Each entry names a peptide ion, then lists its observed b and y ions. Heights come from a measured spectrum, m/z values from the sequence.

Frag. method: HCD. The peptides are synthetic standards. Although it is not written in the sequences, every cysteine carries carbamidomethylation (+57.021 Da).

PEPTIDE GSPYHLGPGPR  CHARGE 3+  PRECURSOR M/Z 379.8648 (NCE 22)
145.061 21 b2
175.119 1 y1
213.627 9 y4(2+)
242.137 3 y5(2+)
272.172 1 y2
298.679 2 y6(2+)
328.164 1 b6(2+)
329.193 2 y3
356.674 1 b7(2+)
367.209 21 y7(2+)
426.246 12 y4
448.741 12 y8(2+)
483.267 17 y5
497.267 100 y9(2+)
540.783 1 y10(2+)
542.236 1 b5
596.352 7 y6
712.341 1 b7
733.410 4 y7
896.474 1 y8

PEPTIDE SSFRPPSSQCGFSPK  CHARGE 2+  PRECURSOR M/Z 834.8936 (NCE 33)
147.113 19 y1
175.071 2 b2
244.166 100 y2
331.198 29 y3
478.241 36 b4
487.738 2 b9(2+)
535.287 5 y5
567.753 2 b10(2+)
596.264 16 b11(2+)
596.277 16 y11(2+)
669.798 3 b12(2+)
672.346 2 b6
695.318 5 y6
713.314 4 b13(2+)
759.378 4 b7
846.410 2 b8
910.409 2 y8
974.469 10 b9
1094.494 3 y10
1134.500 5 b10
1191.521 35 b11
1191.546 35 y11
1338.590 13 b12
1425.622 36 b13

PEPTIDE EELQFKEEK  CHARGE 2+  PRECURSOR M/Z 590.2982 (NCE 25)
147.113 40 y1
259.092 73 b2
276.155 91 y2
372.177 19 b3
404.714 12 y6(2+)
405.198 21 y3
461.256 100 y7(2+)
500.235 13 b4
525.777 44 y8(2+)
533.293 37 y4
647.304 11 b5
680.361 86 y5
775.398 8 b6
808.420 76 y6
904.441 58 b7
921.504 70 y7
1033.484 32 b8
1050.547 4 y8

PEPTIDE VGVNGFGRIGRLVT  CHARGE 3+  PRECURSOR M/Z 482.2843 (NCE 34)
120.066 5 y1
157.097 9 b2
256.166 1 b3
436.277 2 y8(2+)
509.811 3 y9(2+)
538.322 13 y10(2+)
545.341 3 y5
595.344 42 y11(2+)
613.859 5 b12(2+)
644.878 19 y12(2+)
658.425 2 y6
673.389 100 y13(2+)

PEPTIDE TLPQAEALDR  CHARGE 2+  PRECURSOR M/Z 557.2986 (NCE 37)
175.119 47 y1
215.139 22 b2
290.146 8 y2
302.158 1 y5(2+)
312.192 1 b3
337.677 1 y6(2+)
401.706 1 y7(2+)
403.230 9 y3
450.233 50 y8(2+)
474.267 31 y4
506.775 1 y9(2+)
603.310 22 y5
674.347 100 y6
802.405 40 y7
899.458 60 y8

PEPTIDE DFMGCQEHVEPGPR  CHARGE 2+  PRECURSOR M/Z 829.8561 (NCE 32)
175.119 7 y1
263.103 27 b2
272.172 3 y2
329.193 4 y3
394.143 6 b3
396.212 3 y7(2+)
426.246 100 y4
451.165 5 b4
555.289 28 y5
604.777 5 y10(2+)
611.195 1 b5
633.288 12 y11(2+)
654.357 21 y6
698.808 11 y12(2+)
739.254 1 b6
772.343 5 y13(2+)
791.416 31 y7
868.296 3 b7
920.458 18 y8
1005.355 11 b8
1048.517 11 y9
1104.424 6 b9
1208.548 6 y10
1233.466 8 b10
1265.569 20 y11
1396.610 4 y12

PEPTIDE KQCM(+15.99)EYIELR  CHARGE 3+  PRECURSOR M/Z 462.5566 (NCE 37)
175.119 48 y1
209.099 2 b3(2+)
257.161 8 b2
282.617 2 b4(2+)
288.203 90 y2
417.191 22 b3
417.246 80 y3
530.330 100 y4
564.227 12 b4
693.269 26 b5
693.393 29 y5
822.436 7 y6
856.333 5 b6

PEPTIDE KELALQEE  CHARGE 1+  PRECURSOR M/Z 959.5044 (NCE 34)
148.060 29 y1
258.145 79 b2
277.103 13 y2
371.229 84 b3
405.162 28 y3
442.266 100 b4
518.246 9 y4
555.350 84 b5
589.283 4 y5
683.409 19 b6
812.451 5 b7